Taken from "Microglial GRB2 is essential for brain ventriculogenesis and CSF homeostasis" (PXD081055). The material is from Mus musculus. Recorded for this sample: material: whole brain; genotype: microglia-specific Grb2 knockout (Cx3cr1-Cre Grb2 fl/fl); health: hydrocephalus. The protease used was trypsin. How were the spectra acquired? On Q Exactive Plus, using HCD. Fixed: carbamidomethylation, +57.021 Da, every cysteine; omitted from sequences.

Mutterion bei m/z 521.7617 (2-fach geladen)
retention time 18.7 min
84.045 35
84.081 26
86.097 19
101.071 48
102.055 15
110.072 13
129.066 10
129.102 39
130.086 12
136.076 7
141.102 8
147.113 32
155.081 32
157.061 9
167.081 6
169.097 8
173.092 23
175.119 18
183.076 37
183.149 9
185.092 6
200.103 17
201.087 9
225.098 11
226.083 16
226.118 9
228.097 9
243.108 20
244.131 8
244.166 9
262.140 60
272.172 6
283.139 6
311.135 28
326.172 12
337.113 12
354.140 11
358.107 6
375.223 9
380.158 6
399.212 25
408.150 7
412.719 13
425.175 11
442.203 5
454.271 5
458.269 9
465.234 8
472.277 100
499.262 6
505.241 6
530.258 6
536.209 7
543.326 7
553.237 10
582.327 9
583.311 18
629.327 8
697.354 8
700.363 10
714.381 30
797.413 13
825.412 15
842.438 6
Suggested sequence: EAQNQPIDK - 99%
Molecular formula: C43H71N13O17
Calculated monoisotopic mass: 1041.5091 Da
Share of listed intensity explained: 68%
Bond coverage: 6 of 8
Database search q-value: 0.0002
Taxon: Mus musculus
Stretches of unproven order: E1-A2, N4-Q5
Assigned peaks:
ion	m/z
y4	472.277
y2	262.140
immonium Q	101.071
y1-H2O	129.102
b2-H2O	183.076
immonium E-H2O	84.045
y1	147.113
y6	714.381
b3-H2O	311.135
immonium K-NH3	84.081
a2	173.092
internal-QN	243.108
immonium L/I	86.097
y5-NH3	583.311
internal-AQ	200.103
y7-NH3	825.412
a1	102.055
y7-H2O^2	412.719
y1-NH3	130.086
internal-PID	326.172
b4-H2O	425.175
b5-H2O	553.237
y3	375.223
y5-H2O	582.327
internal-QP	226.118
b2	201.087
y2-H2O	244.131
y6-NH3	697.354
y7	842.438
y4-H2O	454.271
internal-AQNQ	442.203